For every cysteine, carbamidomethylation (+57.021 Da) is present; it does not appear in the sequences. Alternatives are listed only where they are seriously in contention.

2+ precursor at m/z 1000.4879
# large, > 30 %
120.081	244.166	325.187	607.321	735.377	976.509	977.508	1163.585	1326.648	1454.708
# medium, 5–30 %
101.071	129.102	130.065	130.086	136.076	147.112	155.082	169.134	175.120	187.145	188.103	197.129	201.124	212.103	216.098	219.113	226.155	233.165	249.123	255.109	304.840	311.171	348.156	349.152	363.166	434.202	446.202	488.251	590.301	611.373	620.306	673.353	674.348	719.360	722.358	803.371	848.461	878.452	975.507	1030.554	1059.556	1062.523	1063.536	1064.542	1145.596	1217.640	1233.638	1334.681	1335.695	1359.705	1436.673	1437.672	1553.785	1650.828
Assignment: FSNPVQYWEIQPSTFR isolated at M+1
Assignment confidence: high, 90%
PTMs: none
Formula: C94H131N23O26
Matched intensity: 60%
From protein: Decorin (DCN, P07585)
Location: 330-345
Peak assignments:
| m/z | ion |
|---|---|
| 175.120 | y1 |
| 607.321 | y5 |
| 735.377 | y6 |
| 848.461 | y7 |
| 977.508 | y8 |
| 1163.585 | y9 |
| 1326.648 | y10 |
| 1454.708 | y11 |
| 1553.785 | y12 |
| 1650.828 | y13 |
| 349.152 | b3 |
| 446.202 | b4 |
| 590.301 | y5-NH3 |
| 1437.672 | y11-NH3 |
| 169.134 | int(PV-CO) |
| 197.129 | int(PV) |
| 212.103 | int(NP) |
| 249.123 | int(TF) |
| 311.171 | int(NPV) |
| 325.187 | int(PVQ) |
| 488.251 | int(PVQY) |
| 803.371 | int(PVQYWE) |
| 101.071 | imm Q |
| 120.081 | imm F |
| 136.076 | imm Y |

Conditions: Sampled organism(s): Homo sapiens. Recorded for this sample: material: liver tissue; method: LC-MS/MS, Q Exactive HF. Fragmented by HCD.